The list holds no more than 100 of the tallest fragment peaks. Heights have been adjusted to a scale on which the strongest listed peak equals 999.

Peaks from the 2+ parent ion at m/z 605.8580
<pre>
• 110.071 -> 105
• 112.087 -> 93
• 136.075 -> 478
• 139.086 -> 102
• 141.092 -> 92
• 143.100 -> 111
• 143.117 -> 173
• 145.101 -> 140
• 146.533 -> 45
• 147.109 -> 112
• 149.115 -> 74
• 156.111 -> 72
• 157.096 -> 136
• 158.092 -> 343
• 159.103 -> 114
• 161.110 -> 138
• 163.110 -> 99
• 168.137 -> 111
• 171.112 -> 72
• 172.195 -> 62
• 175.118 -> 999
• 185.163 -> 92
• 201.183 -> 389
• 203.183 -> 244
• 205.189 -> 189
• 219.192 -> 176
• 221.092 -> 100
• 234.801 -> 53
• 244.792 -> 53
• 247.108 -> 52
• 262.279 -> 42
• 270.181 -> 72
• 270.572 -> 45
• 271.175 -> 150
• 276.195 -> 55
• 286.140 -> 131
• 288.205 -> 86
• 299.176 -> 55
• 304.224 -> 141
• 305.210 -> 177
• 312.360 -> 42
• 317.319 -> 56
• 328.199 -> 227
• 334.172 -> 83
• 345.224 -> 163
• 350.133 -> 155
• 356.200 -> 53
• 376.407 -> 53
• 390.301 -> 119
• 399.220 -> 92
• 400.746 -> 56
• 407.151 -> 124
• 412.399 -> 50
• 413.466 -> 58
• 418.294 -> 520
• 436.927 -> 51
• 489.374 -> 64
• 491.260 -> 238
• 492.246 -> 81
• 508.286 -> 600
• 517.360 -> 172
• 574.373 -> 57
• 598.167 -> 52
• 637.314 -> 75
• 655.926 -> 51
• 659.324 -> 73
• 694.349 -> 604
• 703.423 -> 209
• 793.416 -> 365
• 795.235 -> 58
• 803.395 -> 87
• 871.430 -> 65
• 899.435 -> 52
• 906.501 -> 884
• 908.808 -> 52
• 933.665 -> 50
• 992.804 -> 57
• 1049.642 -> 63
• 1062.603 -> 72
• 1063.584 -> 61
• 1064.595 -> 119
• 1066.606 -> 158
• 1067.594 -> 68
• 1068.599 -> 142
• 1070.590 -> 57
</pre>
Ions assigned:
175.118 y1 +R
288.205 y2 +L
345.224 y3 +G
508.286 y4 +Y
694.349 y6 +GE
793.416 y7 +V
418.294 b1 +[+304.2054]-L
517.360 b2 +V
703.423 b4 +GE
158.092 y1-NH3
271.175 y2-NH3
328.199 y3-NH3
491.260 y4-NH3
390.301 a1
489.374 a2
143.117 internal-GL-CO
157.096 internal-VG
171.112 internal-GL
221.092 internal-YG
286.140 internal-VGE
334.172 internal-YGL
350.133 internal-GEY
407.151 internal-GEYG
112.087 Imm-R-NH3
136.075 Imm-Y
305.210 tag ion
Proposed peptides:
  [+304.2054]-LVGEYGLR (confident)
Chemical formula: C48[13C]7H91N14[15N]O15
Precursor error: -0.8 ppm
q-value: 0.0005
Protein: Small ribosomal subunit protein uS4 N-terminal domain-containing protein (PTTT1_LOCUS29513, A0A8J9X856)
Position in protein: 22-29
Measured neutral mass: 1209.701 Da
Residues the ladder does not order: G3-E4

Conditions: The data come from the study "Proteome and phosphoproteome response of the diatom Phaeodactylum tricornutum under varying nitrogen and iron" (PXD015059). The sample was sourced from Phaeodactylum tricornutum. Sample conditions: material: cells. The proteins were cleaved with trypsin. Acquired on LTQ Orbitrap Velos.